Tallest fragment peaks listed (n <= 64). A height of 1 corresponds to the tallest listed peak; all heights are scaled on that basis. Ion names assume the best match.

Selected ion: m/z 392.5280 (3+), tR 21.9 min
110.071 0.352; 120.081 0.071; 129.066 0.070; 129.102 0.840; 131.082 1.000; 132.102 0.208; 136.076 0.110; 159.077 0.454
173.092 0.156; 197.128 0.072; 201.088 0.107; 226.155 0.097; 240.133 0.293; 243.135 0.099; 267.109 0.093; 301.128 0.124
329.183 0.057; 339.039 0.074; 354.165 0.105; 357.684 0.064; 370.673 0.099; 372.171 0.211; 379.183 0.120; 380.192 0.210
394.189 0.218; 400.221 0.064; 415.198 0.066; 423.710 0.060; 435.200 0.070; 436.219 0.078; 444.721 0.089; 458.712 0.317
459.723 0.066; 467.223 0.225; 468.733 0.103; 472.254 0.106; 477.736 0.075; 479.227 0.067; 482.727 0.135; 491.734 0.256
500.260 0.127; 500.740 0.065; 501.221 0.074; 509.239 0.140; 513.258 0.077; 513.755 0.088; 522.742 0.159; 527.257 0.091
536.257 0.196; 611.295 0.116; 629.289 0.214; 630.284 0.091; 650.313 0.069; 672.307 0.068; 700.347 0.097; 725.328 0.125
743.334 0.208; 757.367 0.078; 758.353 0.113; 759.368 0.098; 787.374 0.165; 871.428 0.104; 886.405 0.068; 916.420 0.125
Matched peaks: 132.102 y1, 159.077 b2, 650.313 b6, 787.374 b7, 394.189 b7 2+, 916.420 b8, 458.712 b8 2+, 522.742 b9 2+, 243.135 y2-NH3, 509.239 y4-NH3, 743.334 y6-NH3, 871.428 y7-NH3, 436.219 y7-NH3 2+, 500.740 y8-NH3 2+, 536.257 y9-NH3 2+, 131.082 a2, 173.092 int. AE-CO, 201.088 int. AE, 267.109 int. HE, 301.128 int. YH, 329.183 int. AEK, 400.221 int. AEKA, 500.260 int. KAYH, 110.071 immonium H, 136.076 immonium Y
Candidate sequences:
#1 SAEKAYHEQL (prob. 99%)
Modifications: none
Elemental formula: C51H78N14O18
Mass error: +0.3 ppm
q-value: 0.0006
Stretches of unproven order: S1-A2, E3-Y6

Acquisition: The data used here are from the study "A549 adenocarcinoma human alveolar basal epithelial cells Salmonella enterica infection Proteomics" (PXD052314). Species listed for the study: Escherichia coli and Homo sapiens. The sample: strain: A549; material: cells. The peptides were not produced by a protease digestion step. Instrument: Orbitrap Exploris 480 (fragmentation by HCD).